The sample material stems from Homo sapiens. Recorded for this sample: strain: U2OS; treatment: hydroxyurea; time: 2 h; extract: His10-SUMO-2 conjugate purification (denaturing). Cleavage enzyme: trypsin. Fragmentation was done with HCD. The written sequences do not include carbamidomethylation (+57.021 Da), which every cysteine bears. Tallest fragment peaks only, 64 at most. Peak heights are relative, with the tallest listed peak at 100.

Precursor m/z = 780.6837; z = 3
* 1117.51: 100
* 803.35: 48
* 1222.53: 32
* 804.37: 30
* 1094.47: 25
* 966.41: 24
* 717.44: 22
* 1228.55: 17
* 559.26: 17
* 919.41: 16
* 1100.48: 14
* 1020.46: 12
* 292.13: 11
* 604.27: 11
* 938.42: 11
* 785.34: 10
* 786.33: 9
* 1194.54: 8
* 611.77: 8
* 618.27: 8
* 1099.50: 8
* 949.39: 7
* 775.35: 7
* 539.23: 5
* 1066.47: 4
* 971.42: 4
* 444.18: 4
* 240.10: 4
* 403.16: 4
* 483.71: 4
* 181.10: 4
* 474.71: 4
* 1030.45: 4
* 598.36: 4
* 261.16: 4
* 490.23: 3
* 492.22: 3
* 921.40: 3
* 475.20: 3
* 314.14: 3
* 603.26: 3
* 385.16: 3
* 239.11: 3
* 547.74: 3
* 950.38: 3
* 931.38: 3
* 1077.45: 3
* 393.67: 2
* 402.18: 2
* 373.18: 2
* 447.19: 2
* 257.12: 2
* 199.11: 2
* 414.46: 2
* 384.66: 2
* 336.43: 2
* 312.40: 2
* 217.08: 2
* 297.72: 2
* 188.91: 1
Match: ESRMNGQYQQPTDSLNNDNK selected as M+1, 90%
Modified residues: none | Monoisotopic mass: 2338.0244 Da | Taxon: Homo sapiens
Fragment ions: 181.10 = PT-H2O internal, 199.11 = PT internal, 217.08 = b2, 257.12 = QQ internal, 261.16 = y2, 292.13 = QY internal, 314.14 = PTD internal, 373.18 = b3, 393.67 = b7-NH3^2, 402.18 = b7^2, 474.71 = b8-H2O^2, 475.20 = b8-NH3^2, 483.71 = b8^2, 490.23 = y4, 539.23 = b9-NH3^2, 547.74 = b9^2, 559.26 = y10^2, 603.26 = b10-NH3^2, 604.27 = y5, 611.77 = b10^2, 618.27 = b5, 775.35 = a7, 785.34 = b7-H2O, 786.33 = b7-NH3, 803.35 = b7, 919.41 = y8, 938.42 = a8, 949.39 = b8-NH3, 966.41 = b8, 1020.46 = y9, 1066.47 = a9, 1077.45 = b9-NH3, 1094.47 = b9, 1099.50 = y10-H2O, 1100.48 = y10-NH3, 1117.51 = y10, 1194.54 = a10, 1222.53 = b10, 1228.55 = y11-NH3